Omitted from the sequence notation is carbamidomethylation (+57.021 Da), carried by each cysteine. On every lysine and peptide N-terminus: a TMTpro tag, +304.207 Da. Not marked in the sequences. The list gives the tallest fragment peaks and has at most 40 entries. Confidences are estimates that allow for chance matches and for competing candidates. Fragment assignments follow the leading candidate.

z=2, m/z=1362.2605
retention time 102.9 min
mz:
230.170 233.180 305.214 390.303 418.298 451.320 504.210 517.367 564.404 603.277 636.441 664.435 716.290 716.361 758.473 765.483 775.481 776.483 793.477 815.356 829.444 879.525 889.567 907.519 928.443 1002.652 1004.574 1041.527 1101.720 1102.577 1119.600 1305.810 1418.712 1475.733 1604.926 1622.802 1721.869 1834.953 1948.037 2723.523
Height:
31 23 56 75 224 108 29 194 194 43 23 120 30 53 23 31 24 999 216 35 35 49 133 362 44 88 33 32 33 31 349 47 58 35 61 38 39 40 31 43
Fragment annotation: 451.32 = y1+, 564.40 = y2+, 776.48 = y4+, 889.57 = y5+, 1002.65 = y6+, 1101.72 = y7+, 1305.81 = y9+, 1604.93 = y12+, 418.30 = b1+, 517.37 = b2+, 664.44 = b3+, 793.48 = b4+, 907.52 = b5+, 1004.57 = b6+, 1119.60 = b7+, 1418.71 = b10+, 1475.73 = b11+, 1622.80 = b12+, 1721.87 = b13+, 1834.95 = b14+, 1948.04 = b15+, 758.47 = y4-H2O+, 1102.58 = b7-NH3+, 390.30 = a1+, 636.44 = a3+, 765.48 = a4+, 879.53 = a5+, 2723.52 = precursor+, 504.21 = int. PSDGF, 603.28 = int. PSDGFV, 305.21 = intact tag
Best match: IVFENPDPSDGFVLIPDLK [99%]
Molecular formula: C115[13C]14H201N23[15N]4O36
Monoisotopic mass: 2722.5079 Da
Precursor mass error: -0.5 ppm
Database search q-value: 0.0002
Precursor neutral mass: 2722.506 Da
Order not shown by the fragments: P8-D10, P16-D17

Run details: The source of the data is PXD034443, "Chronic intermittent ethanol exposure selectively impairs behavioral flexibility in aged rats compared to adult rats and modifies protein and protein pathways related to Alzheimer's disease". Organism(s): Rattus norvegicus. Sample conditions: material: hippocampus; time: aged (70 weeks old at start); tmt mix: ethanol gavage and water gavage rats; fraction: 17. Protease: trypsin. Which instrument? Q Exactive HF.